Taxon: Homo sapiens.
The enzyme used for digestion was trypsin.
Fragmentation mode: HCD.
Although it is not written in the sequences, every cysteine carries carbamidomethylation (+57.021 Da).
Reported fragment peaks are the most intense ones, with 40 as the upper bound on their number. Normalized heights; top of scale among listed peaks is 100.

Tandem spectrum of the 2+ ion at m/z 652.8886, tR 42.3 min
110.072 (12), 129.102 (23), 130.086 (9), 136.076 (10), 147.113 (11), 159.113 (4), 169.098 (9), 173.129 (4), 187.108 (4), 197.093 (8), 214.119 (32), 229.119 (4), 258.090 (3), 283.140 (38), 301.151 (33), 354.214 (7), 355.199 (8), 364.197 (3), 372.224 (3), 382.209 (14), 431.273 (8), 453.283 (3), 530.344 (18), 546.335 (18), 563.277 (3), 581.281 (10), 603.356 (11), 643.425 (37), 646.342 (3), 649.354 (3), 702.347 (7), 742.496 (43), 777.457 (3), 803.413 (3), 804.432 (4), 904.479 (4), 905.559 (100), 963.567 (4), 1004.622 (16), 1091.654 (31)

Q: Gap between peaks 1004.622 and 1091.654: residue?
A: Gap: 87.032 | Match: serine (S) | Residue mass: 87.032

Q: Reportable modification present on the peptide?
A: No.

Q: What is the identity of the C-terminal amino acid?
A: The residue is lysine (K).

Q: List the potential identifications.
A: VNSVYVLVRQK [99%]

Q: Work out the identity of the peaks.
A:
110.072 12 ?
129.102 23 y1-H2O
130.086 9 y1-NH3
136.076 10 Y immonium
147.113 11 y1
159.113 4 int SV-CO
169.098 9 int SV-H2O
173.129 4 ?
187.108 4 int SV
197.093 8 b2-NH3
214.119 32 b2
229.119 4 ?
258.090 3 ?
283.140 38 b3-H2O
301.151 33 b3
354.214 7 ?
355.199 8 ?
364.197 3 ?
372.224 3 ?
382.209 14 b4-H2O
431.273 8 y3
453.283 3 y7^2
530.344 18 y4
546.335 18 y9^2
563.277 3 ?
581.281 10 ?
603.356 11 y10^2
643.425 37 y5
646.342 3 ?
649.354 3 ?
702.347 7 ?
742.496 43 y6
777.457 3 ?
803.413 3 ?
804.432 4 ?
904.479 4 ?
905.559 100 y7
963.567 4 ?
1004.622 16 y8
1091.654 31 y9

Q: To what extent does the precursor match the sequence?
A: Calc. m/z 652.8879, error +1.1 ppm.

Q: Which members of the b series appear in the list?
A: b2 and b3.